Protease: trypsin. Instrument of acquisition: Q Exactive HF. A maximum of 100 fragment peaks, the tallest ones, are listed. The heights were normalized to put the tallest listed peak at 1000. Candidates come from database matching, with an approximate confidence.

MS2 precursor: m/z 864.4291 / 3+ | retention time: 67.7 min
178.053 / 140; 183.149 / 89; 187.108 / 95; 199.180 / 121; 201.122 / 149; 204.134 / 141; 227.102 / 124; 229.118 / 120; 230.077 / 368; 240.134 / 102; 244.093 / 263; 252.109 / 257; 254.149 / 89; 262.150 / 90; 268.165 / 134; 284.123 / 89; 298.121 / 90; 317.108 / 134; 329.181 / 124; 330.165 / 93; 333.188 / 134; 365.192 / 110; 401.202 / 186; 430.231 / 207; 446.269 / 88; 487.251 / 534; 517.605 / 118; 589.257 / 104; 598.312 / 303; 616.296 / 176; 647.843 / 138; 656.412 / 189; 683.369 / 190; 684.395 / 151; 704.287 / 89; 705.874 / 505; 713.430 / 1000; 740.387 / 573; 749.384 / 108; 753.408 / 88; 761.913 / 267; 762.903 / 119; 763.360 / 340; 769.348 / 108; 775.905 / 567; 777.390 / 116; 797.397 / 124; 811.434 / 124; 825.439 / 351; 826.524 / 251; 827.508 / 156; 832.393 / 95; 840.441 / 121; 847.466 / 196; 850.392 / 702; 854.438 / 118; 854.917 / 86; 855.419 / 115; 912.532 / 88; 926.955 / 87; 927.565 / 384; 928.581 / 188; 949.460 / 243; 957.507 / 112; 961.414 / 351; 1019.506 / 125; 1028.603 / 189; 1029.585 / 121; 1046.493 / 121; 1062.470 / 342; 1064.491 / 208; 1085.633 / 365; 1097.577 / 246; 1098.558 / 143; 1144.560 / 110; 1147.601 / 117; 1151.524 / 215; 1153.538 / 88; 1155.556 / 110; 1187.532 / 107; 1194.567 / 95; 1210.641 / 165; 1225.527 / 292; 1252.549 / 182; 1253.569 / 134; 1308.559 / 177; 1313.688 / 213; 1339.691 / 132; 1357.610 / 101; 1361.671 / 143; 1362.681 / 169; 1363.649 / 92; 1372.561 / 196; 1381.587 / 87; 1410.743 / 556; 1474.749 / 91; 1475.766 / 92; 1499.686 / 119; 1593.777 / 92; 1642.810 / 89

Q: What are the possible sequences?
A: ATIDVSGPKLDIETSDVSFEGPEGK
Confidence in the match: very high, 99%

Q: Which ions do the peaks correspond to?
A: 187.108 y2-NH3, 204.134 y2, 268.165 b3-H2O, 284.123 int EGP, 330.165 int TID, 401.202 b4, 430.231 y4, 487.251 y5, 616.296 y6, 763.360 y7, 832.393 y8-H2O, 850.392 y8, 949.460 y9, 1046.493 y20^2+, 1064.491 y10, 1097.577 b11, 1144.560 y22-H2O^2+, 1151.524 y11, 1153.538 y22^2+, 1194.567 b23^2+, 1252.549 y12, 1339.691 b13, 1381.587 y13, 1642.810 b16

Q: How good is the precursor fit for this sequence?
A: Error +0.2 ppm vs. calculated m/z 864.4289.

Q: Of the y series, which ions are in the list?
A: y2, y4, y5, y6, y7, y8, y9, y10, y11, y12, y13, y20 and y22.

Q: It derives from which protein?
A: AHNAK nucleoprotein (Ahnak, A0ABK0LFP9), residues 1176 to 1200.